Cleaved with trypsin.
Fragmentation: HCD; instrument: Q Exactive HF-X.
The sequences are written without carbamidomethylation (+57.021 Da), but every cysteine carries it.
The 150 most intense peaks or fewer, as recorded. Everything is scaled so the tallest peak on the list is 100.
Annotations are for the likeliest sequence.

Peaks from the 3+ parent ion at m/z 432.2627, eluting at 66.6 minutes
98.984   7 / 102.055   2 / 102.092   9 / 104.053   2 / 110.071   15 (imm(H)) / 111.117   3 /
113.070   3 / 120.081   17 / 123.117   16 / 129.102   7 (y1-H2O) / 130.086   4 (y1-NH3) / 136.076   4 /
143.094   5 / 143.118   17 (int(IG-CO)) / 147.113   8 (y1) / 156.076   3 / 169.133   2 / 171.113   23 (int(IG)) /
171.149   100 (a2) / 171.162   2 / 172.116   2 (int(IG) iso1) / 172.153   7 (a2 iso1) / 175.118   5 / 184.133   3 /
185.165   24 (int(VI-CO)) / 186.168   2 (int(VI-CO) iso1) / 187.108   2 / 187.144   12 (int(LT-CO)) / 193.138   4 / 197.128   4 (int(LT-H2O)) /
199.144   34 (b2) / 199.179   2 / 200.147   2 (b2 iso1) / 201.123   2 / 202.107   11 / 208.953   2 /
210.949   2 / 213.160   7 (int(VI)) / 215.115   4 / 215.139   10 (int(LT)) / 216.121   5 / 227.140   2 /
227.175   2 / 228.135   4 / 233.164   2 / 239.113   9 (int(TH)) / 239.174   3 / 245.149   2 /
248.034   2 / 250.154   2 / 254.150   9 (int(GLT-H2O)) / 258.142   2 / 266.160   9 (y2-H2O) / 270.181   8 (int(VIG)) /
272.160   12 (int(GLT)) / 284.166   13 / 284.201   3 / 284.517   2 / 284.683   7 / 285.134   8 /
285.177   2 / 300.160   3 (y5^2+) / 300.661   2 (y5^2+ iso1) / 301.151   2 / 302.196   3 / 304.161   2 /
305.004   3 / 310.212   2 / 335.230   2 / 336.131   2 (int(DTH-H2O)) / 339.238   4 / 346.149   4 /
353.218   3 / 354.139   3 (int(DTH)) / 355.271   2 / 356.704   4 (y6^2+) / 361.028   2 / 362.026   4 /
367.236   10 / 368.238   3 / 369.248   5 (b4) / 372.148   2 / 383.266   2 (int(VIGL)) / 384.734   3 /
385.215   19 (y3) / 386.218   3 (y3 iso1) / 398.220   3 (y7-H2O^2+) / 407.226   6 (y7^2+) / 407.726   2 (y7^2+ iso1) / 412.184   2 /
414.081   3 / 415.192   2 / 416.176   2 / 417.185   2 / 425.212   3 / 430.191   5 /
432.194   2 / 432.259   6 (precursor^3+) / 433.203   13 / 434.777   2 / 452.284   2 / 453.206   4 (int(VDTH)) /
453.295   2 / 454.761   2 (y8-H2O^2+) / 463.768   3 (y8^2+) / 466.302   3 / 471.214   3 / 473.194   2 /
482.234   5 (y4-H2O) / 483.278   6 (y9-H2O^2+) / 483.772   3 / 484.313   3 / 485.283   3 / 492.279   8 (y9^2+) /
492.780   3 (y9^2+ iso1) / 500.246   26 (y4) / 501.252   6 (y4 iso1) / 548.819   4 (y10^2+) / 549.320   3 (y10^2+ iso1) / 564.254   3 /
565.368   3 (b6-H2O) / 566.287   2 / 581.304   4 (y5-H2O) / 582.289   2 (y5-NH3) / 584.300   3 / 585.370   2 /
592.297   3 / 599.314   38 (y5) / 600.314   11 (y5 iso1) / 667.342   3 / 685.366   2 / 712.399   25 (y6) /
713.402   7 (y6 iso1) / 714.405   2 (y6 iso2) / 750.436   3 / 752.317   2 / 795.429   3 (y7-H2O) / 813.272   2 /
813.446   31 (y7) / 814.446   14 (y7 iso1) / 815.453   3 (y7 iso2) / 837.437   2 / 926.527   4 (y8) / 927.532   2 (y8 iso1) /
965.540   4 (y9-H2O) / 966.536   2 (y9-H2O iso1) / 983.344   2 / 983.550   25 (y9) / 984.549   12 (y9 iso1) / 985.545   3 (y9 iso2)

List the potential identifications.
VVIGLTLVDTHK (0.99)

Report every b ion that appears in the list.
b2 and b4.

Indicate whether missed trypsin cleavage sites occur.
None present.

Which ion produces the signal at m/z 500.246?
The peak at m/z 500.246 is y4: the last 4 residues (DTHK), charge 1+.